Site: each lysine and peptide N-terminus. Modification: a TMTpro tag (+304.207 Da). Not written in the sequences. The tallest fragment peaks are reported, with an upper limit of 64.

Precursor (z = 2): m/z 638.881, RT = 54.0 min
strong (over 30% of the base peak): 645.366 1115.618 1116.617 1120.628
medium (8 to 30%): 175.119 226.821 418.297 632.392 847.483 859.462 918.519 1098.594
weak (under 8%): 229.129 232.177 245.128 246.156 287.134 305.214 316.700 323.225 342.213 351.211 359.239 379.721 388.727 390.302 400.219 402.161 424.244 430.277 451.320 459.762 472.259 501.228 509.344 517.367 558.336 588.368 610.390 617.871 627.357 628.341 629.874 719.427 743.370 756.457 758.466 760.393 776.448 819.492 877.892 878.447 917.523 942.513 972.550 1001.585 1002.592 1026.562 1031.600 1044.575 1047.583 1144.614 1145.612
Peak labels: 175.119: y1; 246.156: y2; 359.239: y3; 430.277: y4; 558.336: y6; 645.366: y7; 760.393: y8; 859.462: y9; 418.297: b1; 517.367: b2; 632.392: b3; 719.427: b4; 776.448: b5; 847.483: b6; 918.519: b7; 1031.600: b8; 229.129: y2-NH3; 342.213: y3-NH3; 627.357: y7-H2O; 628.341: y7-NH3; 743.370: y8-NH3; 390.302: a1; 819.492: a6; 629.874: precursor-H2O++; 287.134: internal SGAA; 305.214: intact tag
Peptide matches:
- LVDSGAAIAR - 99%
Theoretical neutral mass: 1275.7471 Da
Matched intensity: 42%
Backbone bonds with an ion: 9 of 9
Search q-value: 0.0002
Precursor neutral mass: 1275.747 Da

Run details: The sample was digested using trypsin. Acquisition instrument: Orbitrap Fusion Lumos.